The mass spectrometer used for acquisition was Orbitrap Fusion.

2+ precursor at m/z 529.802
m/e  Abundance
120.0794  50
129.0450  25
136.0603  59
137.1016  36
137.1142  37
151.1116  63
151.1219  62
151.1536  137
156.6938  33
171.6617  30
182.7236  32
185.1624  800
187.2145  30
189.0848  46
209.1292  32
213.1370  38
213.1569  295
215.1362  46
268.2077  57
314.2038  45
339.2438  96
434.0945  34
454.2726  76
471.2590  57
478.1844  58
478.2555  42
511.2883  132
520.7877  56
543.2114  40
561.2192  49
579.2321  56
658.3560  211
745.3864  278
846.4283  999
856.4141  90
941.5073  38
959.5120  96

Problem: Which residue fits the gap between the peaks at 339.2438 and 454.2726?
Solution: The spacing of 115.0288 matches aspartate (D), whose residue mass is 115.0269.

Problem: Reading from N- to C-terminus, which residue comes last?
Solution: Lysine (K).

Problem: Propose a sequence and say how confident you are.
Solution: VLTSFGDAIK(+8) [0.99]

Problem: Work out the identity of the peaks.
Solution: imm F at 120.0794 | y1-H2O at 137.1142 | a2 at 185.1624 | int TS at 189.0848 | b2 at 213.1569 | int LT at 215.1362 | y2 at 268.2077 | b3 at 314.2038 | y3 at 339.2438 | y4 at 454.2726 | y9-H2O^2+ at 471.2590 | y5 at 511.2883 | prec-H2O^2+ at 520.7877 | y6 at 658.3560 | y7 at 745.3864 | y8 at 846.4283 | y9-H2O at 941.5073 | y9 at 959.5120

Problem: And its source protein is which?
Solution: Hemoglobin subunit epsilon (HBE1, P02100), residues 68 to 77.

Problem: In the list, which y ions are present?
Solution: y2, y3, y4, y5, y6, y7, y8 and y9.

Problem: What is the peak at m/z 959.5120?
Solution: m/z 959.5120: y9, the last 9 residues (LTSFGDAIK), charge 1+.

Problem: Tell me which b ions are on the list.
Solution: b2 and b3.